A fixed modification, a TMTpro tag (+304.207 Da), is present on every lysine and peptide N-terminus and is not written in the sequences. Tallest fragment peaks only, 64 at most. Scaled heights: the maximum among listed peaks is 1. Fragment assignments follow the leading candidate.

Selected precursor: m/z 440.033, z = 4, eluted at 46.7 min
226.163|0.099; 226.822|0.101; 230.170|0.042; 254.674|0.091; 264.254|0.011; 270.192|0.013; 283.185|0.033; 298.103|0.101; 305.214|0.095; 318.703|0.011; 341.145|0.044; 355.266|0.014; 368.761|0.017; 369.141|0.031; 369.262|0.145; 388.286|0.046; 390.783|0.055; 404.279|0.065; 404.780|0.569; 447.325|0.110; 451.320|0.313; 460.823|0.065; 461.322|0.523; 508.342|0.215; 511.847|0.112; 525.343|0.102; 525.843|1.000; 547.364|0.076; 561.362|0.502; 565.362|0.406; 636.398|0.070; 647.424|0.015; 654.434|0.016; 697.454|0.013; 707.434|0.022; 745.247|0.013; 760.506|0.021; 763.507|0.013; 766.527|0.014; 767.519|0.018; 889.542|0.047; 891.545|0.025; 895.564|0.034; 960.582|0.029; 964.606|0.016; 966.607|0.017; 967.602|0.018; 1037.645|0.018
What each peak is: 226.163 y1(2+); 254.674 y2(2+); 283.185 y3(2+); 305.214 intact tag; 318.703 y4(2+); 369.262 b1(2+); 404.780 b2(2+); 451.320 y1; 461.322 b3(2+); 508.342 y2; 525.843 b4(2+); 561.362 b5(2+); 565.362 y3; 636.398 y4; 707.434 y5
ID: KAIEAAGGK (99%)
Modifications: only the fixed ones | Theoretical neutral mass: 1756.1029 Da | Explained intensity: 75% | Backbone bonds with an ion: 8 of 8 | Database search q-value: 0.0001 | Organism: Bdellovibrio bacteriovorus | Stretches of unproven order: none

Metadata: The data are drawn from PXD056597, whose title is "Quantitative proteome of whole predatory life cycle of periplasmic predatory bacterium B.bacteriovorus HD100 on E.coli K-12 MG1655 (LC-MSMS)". This one is from Bdellovibrio bacteriovorus HD100. Recorded for this sample: strain: HD100 and K-12 MG1655; material: cell pellet; genotype: wild type; medium: Ca/HEPES buffer. Cleavage enzyme: trypsin. Acquisition instrument: Orbitrap Fusion Lumos.